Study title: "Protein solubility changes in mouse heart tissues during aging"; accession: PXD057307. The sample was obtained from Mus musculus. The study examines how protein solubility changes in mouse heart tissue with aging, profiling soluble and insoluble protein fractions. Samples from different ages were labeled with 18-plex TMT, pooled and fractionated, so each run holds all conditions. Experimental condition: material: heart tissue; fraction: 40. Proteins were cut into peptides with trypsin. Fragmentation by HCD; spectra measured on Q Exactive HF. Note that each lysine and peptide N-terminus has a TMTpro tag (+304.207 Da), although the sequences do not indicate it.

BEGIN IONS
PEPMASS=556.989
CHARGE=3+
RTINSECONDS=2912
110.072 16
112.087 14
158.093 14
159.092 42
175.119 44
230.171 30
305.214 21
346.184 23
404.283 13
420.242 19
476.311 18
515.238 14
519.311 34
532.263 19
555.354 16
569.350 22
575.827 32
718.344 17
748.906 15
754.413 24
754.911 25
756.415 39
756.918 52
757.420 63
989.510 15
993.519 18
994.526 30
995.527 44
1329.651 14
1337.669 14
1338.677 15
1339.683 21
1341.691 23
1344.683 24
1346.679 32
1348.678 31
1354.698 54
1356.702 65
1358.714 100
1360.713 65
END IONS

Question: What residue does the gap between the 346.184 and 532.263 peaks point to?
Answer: The residue mass of tryptophan (W) is 186.079, which matches the gap of 186.079.

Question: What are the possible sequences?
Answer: VDKWWGNR 99%

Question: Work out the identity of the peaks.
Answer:
- 175.119: y1+
- 159.092: imm. W
- 519.311: b2+
- 575.827: y6++
- 346.184: y3+
- 569.350: b4++
- 305.214: tag ion
- 532.263: y4+
- 476.311: b3++
- 718.344: y5+
- 158.093: y1-NH3+
- 515.238: y4-NH3+
- 112.087: imm. R-NH3
- 404.283: b1+